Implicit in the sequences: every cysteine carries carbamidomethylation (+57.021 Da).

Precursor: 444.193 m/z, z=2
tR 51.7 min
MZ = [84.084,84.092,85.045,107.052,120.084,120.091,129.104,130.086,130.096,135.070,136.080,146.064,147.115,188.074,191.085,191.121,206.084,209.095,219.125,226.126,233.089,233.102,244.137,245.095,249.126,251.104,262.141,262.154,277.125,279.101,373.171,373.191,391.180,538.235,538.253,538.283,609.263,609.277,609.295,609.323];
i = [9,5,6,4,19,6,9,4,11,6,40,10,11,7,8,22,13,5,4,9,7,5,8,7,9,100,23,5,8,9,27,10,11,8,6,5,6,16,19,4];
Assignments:
- 147.115: y1
- 262.141: y2
- 391.180: y3
- 538.253: y4
- 609.295: y5
- 279.101: b2
- 129.104: y1-H2O
- 130.086: y1-NH3
- 373.171: y3-H2O
- 251.104: a2
- 120.084: imm. F
ID: DYAFEDK
Estimated probability: 0.99
Close rivals: -
Modified residues: none | Molecular formula: C40H54N8O15 | Calculated monoisotopic mass: 886.3709 Da | Bond coverage: 5 of 6 | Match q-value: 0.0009 | Source protein: Glutamine--fructose-6-phosphate aminotransferase [isomerizing] (glmS, O26060) | Residues whose order the peaks leave open: D1-Y2

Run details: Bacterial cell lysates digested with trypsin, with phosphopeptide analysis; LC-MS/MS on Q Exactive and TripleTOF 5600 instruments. Sample details: organism: Helicobacter pylori. The protein sample was treated with trypsin for digestion.